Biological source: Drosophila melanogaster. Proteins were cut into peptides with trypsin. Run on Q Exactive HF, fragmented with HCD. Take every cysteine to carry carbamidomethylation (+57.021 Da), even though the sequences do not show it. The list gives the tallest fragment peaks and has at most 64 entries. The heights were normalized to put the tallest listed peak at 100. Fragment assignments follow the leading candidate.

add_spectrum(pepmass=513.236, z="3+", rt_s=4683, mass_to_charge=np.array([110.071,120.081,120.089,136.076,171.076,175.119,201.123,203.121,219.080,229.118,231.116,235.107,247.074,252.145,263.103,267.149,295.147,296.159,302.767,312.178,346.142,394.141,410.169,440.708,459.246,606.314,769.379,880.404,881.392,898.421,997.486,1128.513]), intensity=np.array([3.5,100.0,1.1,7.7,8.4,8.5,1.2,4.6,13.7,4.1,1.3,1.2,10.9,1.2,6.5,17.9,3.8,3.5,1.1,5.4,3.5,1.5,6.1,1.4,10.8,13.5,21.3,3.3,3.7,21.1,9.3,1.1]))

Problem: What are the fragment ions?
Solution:
ion	m/z
y1	175.119
y2	312.178
y3	459.246
y4	606.314
y5	769.379
y6	898.421
y7	997.486
b2	295.147
b3	410.169
y6-H2O	880.404
y6-NH3	881.392
y6-H2O(2+)	440.708
a2	267.149
int(VE-CO)	201.123
int(MV-CO)	203.121
int(DM-CO)	219.080
int(VE)	229.118
int(MV)	231.116
int(FD-CO)	235.107
int(DM)	247.074
int(FD)	263.103
int(DMV)	346.142
int(FDM)	394.141
imm(H)	110.071
imm(F)	120.081
imm(Y)	136.076

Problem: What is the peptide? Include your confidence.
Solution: FFDMVEYFFHR
Posterior probability: 0.99

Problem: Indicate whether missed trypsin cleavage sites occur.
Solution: None.

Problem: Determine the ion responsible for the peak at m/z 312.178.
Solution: m/z 312.178: y2, the last 2 residues (HR), charge 1+.

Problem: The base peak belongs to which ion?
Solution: The peak at m/z 120.081 is imm(F): the immonium ion of phenylalanine.

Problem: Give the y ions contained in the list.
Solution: y1, y2, y3, y4, y5, y6 and y7.